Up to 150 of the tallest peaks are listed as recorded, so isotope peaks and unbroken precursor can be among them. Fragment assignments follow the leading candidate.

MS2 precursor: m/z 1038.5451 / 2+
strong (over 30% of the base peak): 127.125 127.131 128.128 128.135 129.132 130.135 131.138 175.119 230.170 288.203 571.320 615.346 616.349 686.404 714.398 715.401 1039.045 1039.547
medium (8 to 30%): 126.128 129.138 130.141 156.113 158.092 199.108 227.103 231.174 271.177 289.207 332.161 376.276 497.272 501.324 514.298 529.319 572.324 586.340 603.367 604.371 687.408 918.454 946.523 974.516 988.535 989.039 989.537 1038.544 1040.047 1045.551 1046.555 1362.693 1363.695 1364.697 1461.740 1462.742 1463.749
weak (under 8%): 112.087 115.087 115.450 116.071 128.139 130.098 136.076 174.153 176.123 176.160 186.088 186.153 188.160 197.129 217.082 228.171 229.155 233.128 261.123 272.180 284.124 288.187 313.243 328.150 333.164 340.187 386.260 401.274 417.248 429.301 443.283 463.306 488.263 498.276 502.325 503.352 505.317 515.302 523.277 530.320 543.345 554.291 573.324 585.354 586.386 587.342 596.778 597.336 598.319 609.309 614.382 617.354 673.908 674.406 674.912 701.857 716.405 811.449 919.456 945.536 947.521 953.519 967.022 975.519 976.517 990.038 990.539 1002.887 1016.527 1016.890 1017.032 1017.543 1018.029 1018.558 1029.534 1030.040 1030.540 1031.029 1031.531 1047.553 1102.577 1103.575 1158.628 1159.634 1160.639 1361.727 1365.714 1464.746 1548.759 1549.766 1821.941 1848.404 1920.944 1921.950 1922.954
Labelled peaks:
- y1, 175.119
- y2, 288.203
- y3, 417.248
- y4, 514.298
- y5, 615.346
- y8, 918.454
- y9, 1031.531
- y10, 1102.577
- y12, 1362.693
- b2, 529.319
- b3, 586.340
- b4, 714.398
- b5, 811.449
- b6, 974.516
- b7, 1045.551
- b8, 1158.628
- b11, 1461.740
- y1-NH3, 158.092
- y2-NH3, 271.177
- y4-NH3, 497.272
- y5-H2O, 597.336
- y5-NH3, 598.319
- a2, 501.324
- a4, 686.404
- a6, 946.523
- prec-H2O++, 1029.534
- prec++, 1038.544
- int GQ, 186.088
- int TP, 199.108
- int DT, 217.082
- int PE, 227.103
- int PY-CO, 233.128
- int PY, 261.123
- int TPE, 328.150
- int PYA, 332.161
- int PEL, 340.187
- R-NH3 immonium, 112.087
- Y immonium, 136.076
- whole tag, 230.170
- tag reporter, 126.128
- tag reporter, 127.125
- tag reporter, 127.131
- tag reporter, 128.128
- tag reporter, 128.135
- tag reporter, 128.139
- tag reporter, 129.132
- tag reporter, 129.138
- tag reporter, 130.135
- tag reporter, 130.141
- tag reporter, 131.138
- y1 iso1, 176.123
- whole tag iso1, 231.174
- y2-NH3 iso1, 272.180
- y2 iso1, 289.207
- int PYA iso1, 333.164
- y4-NH3 iso1, 498.276
- a2 iso1, 502.325
- y4 iso1, 515.302
- b2 iso1, 530.320
- b3 iso1, 587.342
- y5 iso1, 616.349
- y5 iso2, 617.354
- a4 iso1, 687.408
- b4 iso1, 715.401
- b4 iso2, 716.405
- y8 iso1, 919.456
- a6 iso1, 947.521
- b6 iso1, 975.519
- b6 iso2, 976.517
- prec-H2O++ iso1, 1030.040
- prec-H2O++ iso2, 1030.540
- prec++ iso1, 1039.045
- prec++ iso2, 1039.547
- prec++ iso3, 1040.047
- b7 iso1, 1046.555
- b7 iso2, 1047.553
- y10 iso1, 1103.575
- b8 iso1, 1159.634
- b8 iso2, 1160.639
- y12 iso1, 1363.695
- y12 iso2, 1364.697
- b11 iso1, 1462.742
- b11 iso2, 1463.749
- b11 iso3, 1464.746
First choice: (tmt)-AK(succ)GQPYAITSDTPELR, probability 90%
Mods: a TMT 6/10/11-plex tag on the N-terminus and succinylation on K2; Monoisotopic mass: 2075.0738 Da; Error: +0.9 ppm; Matched intensity: 83%; Bond coverage: 12 of 15; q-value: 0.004

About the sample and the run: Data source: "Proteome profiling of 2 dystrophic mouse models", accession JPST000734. Biological source: Mus musculus. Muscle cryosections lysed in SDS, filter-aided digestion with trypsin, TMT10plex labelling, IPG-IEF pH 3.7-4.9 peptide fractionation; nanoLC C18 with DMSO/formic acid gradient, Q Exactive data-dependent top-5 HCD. The sample: strain: C57BL/6 background; material: tibialis anterior muscle; health: mixed: healthy and Duchenne muscular dystrophy models; time: 16 weeks of age; multiplexed genotypes: wild type, mdx, mdx52 (3 mice each); fraction: IEF fraction 23. The enzyme used for digestion was trypsin. Spectra from Q Exactive, fragmentation method HCD.